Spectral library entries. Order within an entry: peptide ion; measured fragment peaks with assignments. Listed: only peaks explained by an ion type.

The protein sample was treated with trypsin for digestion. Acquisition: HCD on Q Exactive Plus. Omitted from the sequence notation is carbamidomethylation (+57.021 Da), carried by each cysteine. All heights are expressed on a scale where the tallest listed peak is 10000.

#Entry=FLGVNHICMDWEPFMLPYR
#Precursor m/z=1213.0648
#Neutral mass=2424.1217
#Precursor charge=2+
#Product m/z | INTENSITY | ion
175.119 | 3193 | y1
217.134 | 650 | internal PF-CO
223.155 | 1763 | internal HI-CO
224.113 | 629 | internal NH-CO
233.128 | 1077 | internal PY-CO
233.164 | 3325 | a2
245.128 | 1328 | internal PF
251.150 | 1272 | internal HI
252.109 | 3914 | internal NH
261.124 | 421 | internal PY
261.160 | 2861 | b2
318.181 | 3552 | b3
365.193 | 1909 | internal NHI
376.168 | 627 | internal PFM
408.197 | 1206 | internal GVNH
418.207 | 2944 | y3-NH3
435.234 | 7642 | y3
531.293 | 619 | b5
548.318 | 2094 | y4
640.358 | 3508 | a6
651.328 | 639 | b6-NH3
668.352 | 5010 | b6
679.358 | 422 | y5
753.437 | 1578 | a7
764.406 | 557 | b7-NH3
781.438 | 3066 | b7
923.480 | 10000 | y7
941.471 | 581 | b8
1052.526 | 1725 | y8
1187.533 | 1500 | b10
1204.547 | 495 | prec-NH3++
1238.606 | 7256 | y9
1353.630 | 2693 | y10
1484.669 | 2374 | y11
1502.663 | 606 | b12
1627.671 | 1175 | y12-NH3
1644.704 | 7803 | y12
1757.791 | 3948 | y13
1894.855 | 1425 | y14
2008.902 | 534 | y15
P(correct): 99%

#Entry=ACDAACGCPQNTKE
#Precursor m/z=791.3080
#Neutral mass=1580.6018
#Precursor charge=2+
#Product m/z | INTENSITY | ion
133.043 | 3014 | imm C(cam)
159.077 | 774 | internal DA-CO
187.071 | 993 | internal DA
204.080 | 2455 | a2
216.098 | 530 | internal NT
218.060 | 541 | internal CG
226.119 | 2829 | internal PQ
230.149 | 1234 | internal TK
232.075 | 5848 | b2
259.129 | 549 | y2-NH3
276.065 | 3001 | internal CD
276.156 | 2265 | y2
326.182 | 532 | internal NTK-H2O
340.162 | 2859 | internal PQN
344.194 | 553 | internal NTK
347.102 | 10000 | b3
377.203 | 1095 | y3
378.091 | 1652 | internal CGC
390.145 | 1143 | a4
400.127 | 567 | b4-H2O
418.139 | 3279 | b4
441.210 | 1976 | internal PQNT
443.173 | 307 | internal GCPQ
449.126 | 307 | internal ACGC
461.182 | 636 | a5
474.221 | 744 | y4-NH3
489.179 | 1250 | b5
491.247 | 2211 | y4
569.303 | 1792 | internal PQNTK
602.281 | 503 | y5-NH3
698.348 | 782 | y6-H2O
699.334 | 1751 | y6-NH3
716.358 | 8211 | y6
876.391 | 675 | y7
933.406 | 2226 | y8
1076.419 | 1047 | y9-NH3
1093.439 | 2540 | y9
1164.480 | 1720 | y10
1235.512 | 760 | y11
1333.525 | 448 | y12-NH3
1350.536 | 1155 | y12
P(correct): 99%

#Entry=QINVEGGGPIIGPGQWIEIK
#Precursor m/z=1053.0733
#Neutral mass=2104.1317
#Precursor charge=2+
#Product m/z | INTENSITY | ion
147.113 | 1155 | y1
155.081 | 489 | internal GP
183.149 | 1941 | internal PI-CO
186.123 | 949 | internal NV-CO
211.144 | 867 | internal PI
214.118 | 486 | internal NV
225.123 | 1578 | b2-NH3
229.118 | 464 | internal VE
243.134 | 414 | internal IE
260.196 | 1344 | y2
268.165 | 480 | internal GPI
283.140 | 1035 | internal PGQ
286.140 | 447 | internal VEG
300.168 | 381 | internal WI
325.187 | 543 | internal GGPI
339.166 | 10000 | b3-NH3
343.161 | 612 | internal NVE
371.228 | 1595 | y3-H2O
389.238 | 1184 | y3
400.182 | 489 | internal NVEG
429.212 | 381 | internal WIE
438.234 | 6426 | b4-NH3
469.219 | 850 | internal PGQW
502.324 | 1440 | y4
567.276 | 2119 | b5-NH3
582.305 | 599 | internal PGQWI
624.298 | 811 | b6-NH3
681.318 | 1337 | b7-NH3
688.402 | 1172 | y5
738.342 | 1830 | b8-NH3
970.534 | 2253 | y8
1027.555 | 9248 | y9
1140.641 | 2432 | y10
1350.776 | 1479 | y12
1407.794 | 620 | y13
1521.840 | 1464 | y15
P(correct): 99%

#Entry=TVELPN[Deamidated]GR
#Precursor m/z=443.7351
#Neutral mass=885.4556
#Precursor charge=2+
#Product m/z | INTENSITY | ion
70.066 | 4282 | imm P
72.081 | 2446 | imm V
74.061 | 866 | a1
84.045 | 990 | imm E-H2O
86.097 | 2421 | imm L/I
102.055 | 332 | imm E
112.088 | 268 | imm R-NH3
173.128 | 10000 | a2
175.118 | 975 | y1
201.124 | 2915 | b2
229.118 | 290 | internal VE
232.140 | 3137 | y2
330.165 | 838 | b3
347.167 | 1322 | y3
427.192 | 257 | y4-NH3
557.306 | 265 | y5
686.347 | 1582 | y6
P(correct): 98%

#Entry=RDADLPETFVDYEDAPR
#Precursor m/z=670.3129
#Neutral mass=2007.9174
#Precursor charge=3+
#Product m/z | INTENSITY | ion
141.102 | 1490 | internal AP-CO
169.096 | 2147 | internal AP
175.119 | 3469 | y1
199.107 | 1879 | internal PE-CO
221.128 | 3115 | internal TF-CO
227.102 | 2773 | internal PE
249.123 | 1523 | internal TF
255.144 | 3643 | y2-NH3
272.171 | 2842 | y2
334.671 | 538 | b6++
343.173 | 595 | b3
343.208 | 7915 | y3
458.193 | 8359 | b4
554.262 | 1812 | b5-NH3
571.282 | 10000 | b5
587.278 | 2510 | y5
750.341 | 5840 | y6
769.379 | 1261 | a7
797.377 | 4109 | b7
865.366 | 9121 | y7
880.415 | 5454 | b8-H2O
898.422 | 2874 | b8
964.432 | 3870 | y8
1017.498 | 1688 | a9
1045.497 | 2399 | b9
1111.500 | 1498 | y9
P(correct): 99%